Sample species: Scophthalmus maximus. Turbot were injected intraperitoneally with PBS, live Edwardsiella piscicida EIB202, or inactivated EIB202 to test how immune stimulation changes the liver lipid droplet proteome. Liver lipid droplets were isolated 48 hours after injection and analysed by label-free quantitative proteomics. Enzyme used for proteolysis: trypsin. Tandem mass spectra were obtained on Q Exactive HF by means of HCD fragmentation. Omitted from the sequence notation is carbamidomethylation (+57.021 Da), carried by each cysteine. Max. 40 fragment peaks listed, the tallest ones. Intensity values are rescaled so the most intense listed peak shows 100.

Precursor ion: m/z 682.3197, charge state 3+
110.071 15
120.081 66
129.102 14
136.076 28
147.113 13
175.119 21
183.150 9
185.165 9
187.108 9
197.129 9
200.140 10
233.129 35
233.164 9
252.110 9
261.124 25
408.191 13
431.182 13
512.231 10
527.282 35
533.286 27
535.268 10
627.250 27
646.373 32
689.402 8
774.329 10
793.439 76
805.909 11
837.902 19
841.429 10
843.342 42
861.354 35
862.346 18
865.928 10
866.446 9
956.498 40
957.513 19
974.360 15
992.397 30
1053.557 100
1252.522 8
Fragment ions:
m/z 110.071: imm H
m/z 120.081: imm F
m/z 136.076: imm Y
m/z 175.119: y1
m/z 233.129: int(PY-CO)
m/z 252.110: b2
m/z 261.124: int(PY)
m/z 408.191: int(PYF)
m/z 431.182: b7^2+
m/z 512.231: b4
m/z 527.282: y8^2+
m/z 533.286: y4
m/z 627.250: b5
m/z 646.373: y5
m/z 774.329: b6
m/z 793.439: y6
m/z 843.342: b7-H2O
m/z 861.354: b7
m/z 956.498: y7
m/z 992.397: b8
m/z 1053.557: y8
m/z 1252.522: b10
Shortlist: {"HNIM[Oxidation]DFSMPYFIQVMR": "almost certain, 99%"}
Mods: oxidation on M4 | Elemental formula: C92H137N23O24S3 | Precursor error: +0.2 ppm | Share of listed intensity explained: 77% | Cleavages seen: 11 of 15 | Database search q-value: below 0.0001 | Order taken from the database: H1-N2, I3-M4, Q13-M15